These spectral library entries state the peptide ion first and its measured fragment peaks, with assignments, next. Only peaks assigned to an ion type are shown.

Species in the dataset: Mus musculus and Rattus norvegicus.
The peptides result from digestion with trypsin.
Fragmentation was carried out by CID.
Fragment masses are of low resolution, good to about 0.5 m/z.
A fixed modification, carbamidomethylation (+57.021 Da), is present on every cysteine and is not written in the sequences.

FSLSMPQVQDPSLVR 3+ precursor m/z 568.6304
286.22 22 y(5)++
398.72 19 y(7)-H2O++
407.76 32 y(7)++
417.18 21 b(4)-H2O
435.23 21 b(4)
445.65 19 b(8)++
457.31 22 y(8)++ or y(4)-NH3
474.39 20 y(4)
538.32 21 a(5)
571.34 63 y(5)
635.47 21 y(11)++
678.89 30 y(12)++
686.37 100 y(6)
735.34 24 y(13)++
791.44 44 b(7)
814.49 72 y(7)
913.55 52 y(8)
Estimated probability: 99%

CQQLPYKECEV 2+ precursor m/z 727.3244
272.02 3 b(2)-NH3
289.06 11 b(2)
399.17 4 b(3)-H2O
400.20 5 b(3)-NH3
417.16 21 b(3)
502.24 7 a(4)
512.22 6 b(4)-H2O
513.23 10 b(4)-NH3
530.25 33 b(4)
604.26 5 b(9)++
660.04 9 b(10)-H2O++
664.37 9 y(5)
668.81 17 b(10)++
790.47 6 b(6)
827.45 4 y(6)
906.43 8 y(7)-H2O
918.50 11 b(7)
924.44 100 y(7)
1037.54 15 y(8)
1047.54 7 b(8)
1148.58 5 y(9)-NH3
1165.58 5 y(9)
1207.55 7 b(9)
Estimated probability: 99%